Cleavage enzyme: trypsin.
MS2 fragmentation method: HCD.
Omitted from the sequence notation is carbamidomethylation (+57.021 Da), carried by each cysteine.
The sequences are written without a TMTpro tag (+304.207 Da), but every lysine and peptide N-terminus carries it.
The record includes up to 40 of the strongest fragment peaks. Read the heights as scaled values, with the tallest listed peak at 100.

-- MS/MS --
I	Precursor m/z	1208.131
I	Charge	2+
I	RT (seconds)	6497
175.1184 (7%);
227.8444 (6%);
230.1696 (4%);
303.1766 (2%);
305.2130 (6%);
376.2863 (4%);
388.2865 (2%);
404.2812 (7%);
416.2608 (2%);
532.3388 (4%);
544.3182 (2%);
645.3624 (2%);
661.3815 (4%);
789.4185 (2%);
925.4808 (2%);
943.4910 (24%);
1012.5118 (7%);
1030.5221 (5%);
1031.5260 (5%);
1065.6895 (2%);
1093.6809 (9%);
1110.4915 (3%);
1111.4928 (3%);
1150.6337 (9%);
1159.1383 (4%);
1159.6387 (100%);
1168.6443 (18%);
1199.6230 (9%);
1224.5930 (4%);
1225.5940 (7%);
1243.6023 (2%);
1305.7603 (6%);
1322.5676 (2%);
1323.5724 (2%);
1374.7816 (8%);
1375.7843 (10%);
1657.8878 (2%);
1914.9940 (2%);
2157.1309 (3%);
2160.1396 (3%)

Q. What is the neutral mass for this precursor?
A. Computed: 2414.247 Da. Method: (m/z − 1.00728) × 2.

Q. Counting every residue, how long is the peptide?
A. Its length is 16 residues.

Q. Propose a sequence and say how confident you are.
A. VQEKPDS[Phospho]PGGSTQIQR (high)

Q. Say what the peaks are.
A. y(1) +R 175.1184 | y(2) +Q 303.1766 | y(3) +I 416.2608 | y(4) +Q 544.3182 | y(5) +T 645.3624 | y(7) +GS 789.4185 | y(9) +PG 943.4910 | y(10) +S[Phospho] 1110.4915 | y(12) +PD 1322.5676 | b(1) +V 404.2812 | b(2) +Q 532.3388 | b(3) +E 661.3815 | b(4) +K 1093.6809 | b(6) +PD 1305.7603 | y(9)-H2O 925.4808 | y(10)-H3PO4 1012.5118 | y(12)-H3PO4 1224.5930 | b(7)-H3PO4 1374.7816 | a(1) 376.2863 | a(4) 1065.6895 | p-H3PO4++ 1159.1383 | tag ion 305.2130 | y(10) 13C 1111.4928 | y(12) 13C 1323.5724 | b(7)-H3PO4 13C 1375.7843